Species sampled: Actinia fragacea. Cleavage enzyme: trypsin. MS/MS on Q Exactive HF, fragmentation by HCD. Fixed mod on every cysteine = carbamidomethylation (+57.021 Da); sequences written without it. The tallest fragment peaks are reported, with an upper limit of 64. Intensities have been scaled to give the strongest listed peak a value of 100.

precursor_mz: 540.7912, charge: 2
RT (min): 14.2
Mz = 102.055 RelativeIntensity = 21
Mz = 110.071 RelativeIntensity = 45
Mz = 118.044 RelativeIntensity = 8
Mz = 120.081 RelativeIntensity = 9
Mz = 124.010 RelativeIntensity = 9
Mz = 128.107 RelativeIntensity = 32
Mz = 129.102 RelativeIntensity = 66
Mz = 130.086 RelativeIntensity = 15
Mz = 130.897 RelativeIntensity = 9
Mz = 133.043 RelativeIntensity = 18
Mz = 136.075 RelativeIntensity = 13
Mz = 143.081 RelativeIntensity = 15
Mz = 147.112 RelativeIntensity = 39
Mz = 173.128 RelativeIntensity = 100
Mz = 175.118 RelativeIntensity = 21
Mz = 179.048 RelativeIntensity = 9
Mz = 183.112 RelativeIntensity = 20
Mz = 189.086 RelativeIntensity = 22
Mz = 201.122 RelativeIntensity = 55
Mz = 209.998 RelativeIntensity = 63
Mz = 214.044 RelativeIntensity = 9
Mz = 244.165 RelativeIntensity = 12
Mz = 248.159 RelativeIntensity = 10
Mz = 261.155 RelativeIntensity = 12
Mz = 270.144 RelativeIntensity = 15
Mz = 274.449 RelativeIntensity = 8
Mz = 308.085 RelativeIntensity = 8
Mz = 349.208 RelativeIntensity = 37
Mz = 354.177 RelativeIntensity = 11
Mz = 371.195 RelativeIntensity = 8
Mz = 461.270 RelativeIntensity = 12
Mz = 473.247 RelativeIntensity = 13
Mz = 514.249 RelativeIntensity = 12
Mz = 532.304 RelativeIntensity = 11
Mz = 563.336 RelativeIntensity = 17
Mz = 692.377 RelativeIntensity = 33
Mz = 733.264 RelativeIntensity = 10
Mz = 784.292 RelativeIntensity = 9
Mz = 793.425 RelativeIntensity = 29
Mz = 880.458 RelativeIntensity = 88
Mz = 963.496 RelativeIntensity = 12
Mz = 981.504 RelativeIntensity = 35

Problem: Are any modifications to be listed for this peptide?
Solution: No modification to report.

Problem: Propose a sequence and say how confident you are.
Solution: VTSTETITTK - 0.99

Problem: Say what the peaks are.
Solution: [(173.128, "a2"), (880.458, "y8"), (129.102, "y1-H2O"), (201.122, "b2"), (147.112, "y1"), (349.208, "y3"), (981.504, "y9"), (692.377, "y6"), (793.425, "y7"), (189.086, "int TS"), (102.055, "imm. E"), (183.112, "b2-H2O"), (563.336, "y5"), (270.144, "b3-H2O"), (130.086, "y1-NH3"), (963.496, "y9-H2O"), (248.159, "y2"), (371.195, "b4-H2O")]

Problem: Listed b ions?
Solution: b2.

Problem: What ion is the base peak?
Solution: At m/z 173.128 the ion is a2, which denotes the first 2 residues (VT), charge 1+, minus CO.